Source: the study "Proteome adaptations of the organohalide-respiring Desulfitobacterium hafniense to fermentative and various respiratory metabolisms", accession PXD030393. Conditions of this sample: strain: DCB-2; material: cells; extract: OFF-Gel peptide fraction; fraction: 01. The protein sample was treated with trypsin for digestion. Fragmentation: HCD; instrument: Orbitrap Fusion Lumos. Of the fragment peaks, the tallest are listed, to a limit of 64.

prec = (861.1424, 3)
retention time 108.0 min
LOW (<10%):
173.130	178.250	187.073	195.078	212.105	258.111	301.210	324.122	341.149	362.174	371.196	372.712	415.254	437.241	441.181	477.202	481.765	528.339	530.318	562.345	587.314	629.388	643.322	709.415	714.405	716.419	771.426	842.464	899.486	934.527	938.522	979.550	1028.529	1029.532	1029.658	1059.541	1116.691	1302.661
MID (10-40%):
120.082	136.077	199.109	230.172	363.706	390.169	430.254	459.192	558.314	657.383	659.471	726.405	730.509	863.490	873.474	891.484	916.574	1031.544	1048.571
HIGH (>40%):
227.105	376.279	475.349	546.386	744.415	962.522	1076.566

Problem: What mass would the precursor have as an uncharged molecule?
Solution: 2580.405 Da, where the mass equals 3 times (m/z − 1.00728).

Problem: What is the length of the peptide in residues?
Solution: The peptide has 20 residues.

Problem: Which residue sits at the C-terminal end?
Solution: K = lysine.

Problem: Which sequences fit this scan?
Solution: [+229.1629]-AEQVSFANPEYSIGEAIAVK[+229.1629]
Certainty: 99%

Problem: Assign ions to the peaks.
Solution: 376.279 y1, 475.349 y2, 546.386 y3, 659.471 y4, 730.509 y5, 916.574 y7, 1029.658 y8, 1116.691 y9, 301.210 b1, 430.254 b2, 558.314 b3, 657.383 b4, 744.415 b5, 891.484 b6, 962.522 b7, 1076.566 b8, 1302.661 b10, 726.405 b5-H2O, 873.474 b6-H2O, 1059.541 b8-NH3, 530.318 a3, 629.388 a4, 716.419 a5, 863.490 a6, 934.527 a7, 1048.571 a8, 187.073 internal GE, 199.109 internal PE-CO, 212.105 internal NP, 227.105 internal PE, 258.111 internal EQ, 341.149 internal NPE, 371.196 internal IGEA, 390.169 internal PEY, 477.202 internal PEYS, 120.082 imm F, 136.077 imm Y, 230.172 intact tag
Looks chimeric with: [+229.1629]-NAIADGAGELTQSALTQFGEK[+229.1629] (3+, m/z 860.47): 415.254 b2, 528.339 b3, 562.345 y3, 709.415 y4, 714.405 b5, 771.426 b6, 842.464 b7, 899.486 b8, 938.522 y6, 1028.529 b9